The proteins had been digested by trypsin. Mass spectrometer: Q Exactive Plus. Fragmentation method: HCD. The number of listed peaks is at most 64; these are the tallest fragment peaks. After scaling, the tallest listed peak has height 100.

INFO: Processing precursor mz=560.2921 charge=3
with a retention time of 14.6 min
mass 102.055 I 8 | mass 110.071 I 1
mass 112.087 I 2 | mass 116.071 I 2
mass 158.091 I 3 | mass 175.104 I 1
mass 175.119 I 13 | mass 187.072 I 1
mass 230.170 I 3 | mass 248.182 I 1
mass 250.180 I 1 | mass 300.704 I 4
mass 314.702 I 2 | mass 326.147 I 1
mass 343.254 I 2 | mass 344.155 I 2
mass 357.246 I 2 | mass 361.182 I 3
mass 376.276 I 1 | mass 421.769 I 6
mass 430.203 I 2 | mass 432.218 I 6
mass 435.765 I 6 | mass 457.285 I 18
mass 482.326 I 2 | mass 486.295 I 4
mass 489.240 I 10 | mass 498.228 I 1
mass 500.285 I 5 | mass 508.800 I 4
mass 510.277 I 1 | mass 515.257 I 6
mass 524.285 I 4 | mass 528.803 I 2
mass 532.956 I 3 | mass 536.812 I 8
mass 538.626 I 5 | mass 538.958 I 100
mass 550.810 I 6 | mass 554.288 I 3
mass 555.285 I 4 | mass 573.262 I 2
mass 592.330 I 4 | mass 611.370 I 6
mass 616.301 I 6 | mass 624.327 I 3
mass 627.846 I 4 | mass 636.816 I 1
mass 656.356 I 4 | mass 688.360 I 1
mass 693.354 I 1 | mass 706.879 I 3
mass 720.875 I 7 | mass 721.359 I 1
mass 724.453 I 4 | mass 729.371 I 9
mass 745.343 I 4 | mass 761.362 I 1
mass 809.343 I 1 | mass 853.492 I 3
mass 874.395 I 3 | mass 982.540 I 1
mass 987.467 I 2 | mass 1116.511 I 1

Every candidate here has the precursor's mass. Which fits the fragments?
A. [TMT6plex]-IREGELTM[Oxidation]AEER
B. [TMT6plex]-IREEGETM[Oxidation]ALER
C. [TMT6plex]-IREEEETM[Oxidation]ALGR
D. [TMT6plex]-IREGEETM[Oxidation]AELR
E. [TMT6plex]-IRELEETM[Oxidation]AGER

E, [TMT6plex]-IRELEETM[Oxidation]AGER. Counting the matched b and y ions gives 6 for A, 5 for B, 4 for C, 4 for D and 12 for E.

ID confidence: 99%
Peak annotations: 102.06 is immonium E, 112.09 is immonium R-NH3, 158.09 is y1-NH3, 175.12 is y1, 230.17 is intact tag, 250.18 is b2²⁺, 314.70 is b3²⁺, 343.25 is b1, 344.16 is y3-NH3, 361.18 is y3, 432.22 is y4, 435.77 is b5²⁺, 482.33 is b2-NH3, 500.29 is b6²⁺, 515.26 is y5-CH4SO, 538.96 is parent-CH4SO³⁺, 550.81 is b7²⁺, 554.29 is parent-H2O³⁺, 611.37 is b3-NH3, 616.30 is y6-CH4SO, 624.33 is b8²⁺, 688.36 is b10²⁺, 724.45 is b4-NH3, 745.34 is y7-CH4SO, 809.34 is y7, 853.49 is b5-NH3, 982.54 is b6-NH3, 987.47 is y9-CH4SO, 1116.51 is y10-CH4SO